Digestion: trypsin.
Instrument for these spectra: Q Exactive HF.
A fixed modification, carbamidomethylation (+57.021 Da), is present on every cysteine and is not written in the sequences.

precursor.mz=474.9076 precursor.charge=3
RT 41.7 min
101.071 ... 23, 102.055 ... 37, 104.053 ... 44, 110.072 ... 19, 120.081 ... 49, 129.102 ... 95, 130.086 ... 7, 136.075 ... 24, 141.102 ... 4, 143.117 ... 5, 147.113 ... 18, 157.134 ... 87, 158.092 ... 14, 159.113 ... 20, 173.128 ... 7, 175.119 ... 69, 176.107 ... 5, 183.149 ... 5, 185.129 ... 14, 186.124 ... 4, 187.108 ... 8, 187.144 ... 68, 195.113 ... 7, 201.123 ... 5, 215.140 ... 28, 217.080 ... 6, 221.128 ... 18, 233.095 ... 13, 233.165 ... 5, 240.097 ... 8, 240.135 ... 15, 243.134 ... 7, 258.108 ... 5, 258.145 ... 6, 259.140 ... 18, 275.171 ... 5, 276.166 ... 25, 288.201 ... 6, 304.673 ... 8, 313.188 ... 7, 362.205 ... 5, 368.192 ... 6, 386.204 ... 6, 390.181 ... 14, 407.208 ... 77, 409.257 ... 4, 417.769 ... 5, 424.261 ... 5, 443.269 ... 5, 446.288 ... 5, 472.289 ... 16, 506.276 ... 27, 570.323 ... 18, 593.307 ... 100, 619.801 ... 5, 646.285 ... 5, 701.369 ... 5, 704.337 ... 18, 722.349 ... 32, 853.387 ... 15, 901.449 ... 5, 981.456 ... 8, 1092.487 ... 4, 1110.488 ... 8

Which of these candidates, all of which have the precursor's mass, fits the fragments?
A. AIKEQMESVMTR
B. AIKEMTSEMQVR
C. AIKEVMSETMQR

A
Number of matched b and y ions: 13 for A, 5 for B and 5 for C.

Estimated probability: 99%
Peak identities: 175.119 y1+; 276.166 y2+; 407.208 y3+; 506.276 y4+; 593.307 y5+; 722.349 y6+; 853.387 y7+; 981.456 y8+; 1110.488 y9+; 619.801 y10++; 185.129 b2+; 570.323 b5+; 701.369 b6+; 158.092 y1-NH3+; 259.140 y2-NH3+; 390.181 y3-NH3+; 704.337 y6-H2O+; 1092.487 y9-H2O+; 424.261 b4-H2O+; 157.134 a2+; 159.113 SV-CO internal; 187.108 SV internal; 217.080 ES internal; 233.095 MT internal; 240.097 EQ-H2O internal; 240.135 KE-H2O internal; 258.108 EQ internal; 258.145 KE internal; 368.192 KEQ-H2O internal; 386.204 KEQ internal; 101.071 Imm-Q; 102.055 Imm-E; 104.053 Imm-M